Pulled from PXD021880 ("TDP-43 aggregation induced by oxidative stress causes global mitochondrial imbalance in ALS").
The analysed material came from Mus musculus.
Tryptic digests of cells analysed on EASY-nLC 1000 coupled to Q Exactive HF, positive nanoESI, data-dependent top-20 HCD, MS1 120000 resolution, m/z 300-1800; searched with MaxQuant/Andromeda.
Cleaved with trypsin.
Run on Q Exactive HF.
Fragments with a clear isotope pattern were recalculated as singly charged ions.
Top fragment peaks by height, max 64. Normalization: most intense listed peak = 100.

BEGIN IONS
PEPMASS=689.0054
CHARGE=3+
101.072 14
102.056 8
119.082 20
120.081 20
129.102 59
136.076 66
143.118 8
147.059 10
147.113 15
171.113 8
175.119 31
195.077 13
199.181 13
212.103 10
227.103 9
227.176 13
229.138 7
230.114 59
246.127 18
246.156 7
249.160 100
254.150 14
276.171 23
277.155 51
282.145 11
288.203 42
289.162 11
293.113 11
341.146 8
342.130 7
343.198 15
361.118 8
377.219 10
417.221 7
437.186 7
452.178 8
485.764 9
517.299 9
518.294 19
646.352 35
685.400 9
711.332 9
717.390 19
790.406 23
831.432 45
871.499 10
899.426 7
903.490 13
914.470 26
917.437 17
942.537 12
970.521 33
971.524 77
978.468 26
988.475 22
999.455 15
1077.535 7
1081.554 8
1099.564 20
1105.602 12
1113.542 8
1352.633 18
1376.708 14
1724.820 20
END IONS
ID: FKTPEDAQAVM(+15.99)NAQTEIR
Posterior probability: 0.99
Elemental formula: C87H141N25O31S
Calculated mass: 2063.9946 Da
Explained intensity: 30%
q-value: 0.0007
Annotation:
mz,ion
101.072,imm Q
102.056,imm E
120.081,imm F
175.119,y1
276.171,b2
288.203,y2
342.130,int. PED
377.219,b3
518.294,y4
646.352,y5
717.390,y6
831.432,y7
899.426,b8-H2O
914.470,y8-CH4SO
917.437,b8
978.468,y8
988.475,b9
1077.535,y9